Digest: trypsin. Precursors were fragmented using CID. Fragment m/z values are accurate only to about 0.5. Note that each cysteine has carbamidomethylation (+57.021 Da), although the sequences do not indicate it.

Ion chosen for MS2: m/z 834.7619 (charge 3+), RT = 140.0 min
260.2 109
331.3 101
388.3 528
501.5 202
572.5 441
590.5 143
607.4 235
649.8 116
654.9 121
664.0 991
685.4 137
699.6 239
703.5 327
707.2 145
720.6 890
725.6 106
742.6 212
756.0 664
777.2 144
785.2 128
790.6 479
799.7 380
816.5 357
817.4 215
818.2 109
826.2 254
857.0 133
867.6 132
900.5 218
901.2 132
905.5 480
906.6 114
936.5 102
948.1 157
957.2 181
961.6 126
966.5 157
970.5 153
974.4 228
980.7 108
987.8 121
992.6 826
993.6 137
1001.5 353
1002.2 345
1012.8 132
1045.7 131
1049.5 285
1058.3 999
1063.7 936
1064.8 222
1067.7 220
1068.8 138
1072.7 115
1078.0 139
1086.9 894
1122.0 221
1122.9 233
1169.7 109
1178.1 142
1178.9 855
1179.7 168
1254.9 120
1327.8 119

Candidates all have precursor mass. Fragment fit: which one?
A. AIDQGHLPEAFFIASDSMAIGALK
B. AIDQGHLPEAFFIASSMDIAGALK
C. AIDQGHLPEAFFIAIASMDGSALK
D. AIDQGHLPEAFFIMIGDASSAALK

A, sequence AIDQGHLPEAFFIASDSMAIGALK.

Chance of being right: 0.99
Annotated peaks: b20++ at 1058.3, b12++ at 664.0, y11 at 1063.7, b21++ at 1086.9, b13++ at 720.6, b23++ at 1178.9, y10 at 992.6, b14++ at 756.0, y4 at 388.3, y9 at 905.5, y8 at 790.6, y6 at 572.5, b15++ at 799.7, b19++ at 1001.5, y7 at 703.5, y11 isotope at 1064.8, b22++ at 1122.0, b17++ at 900.5, y5 at 501.5, b18-H2O++ at 957.2, b11 at 1179.7, b11++ at 590.5, y10 isotope at 993.6, b16++ at 857.0, b9 at 961.6, b12-H2O++ at 654.9, y9 isotope at 906.6, b23-H2O++ at 1169.7, y2 at 260.2, y3 at 331.3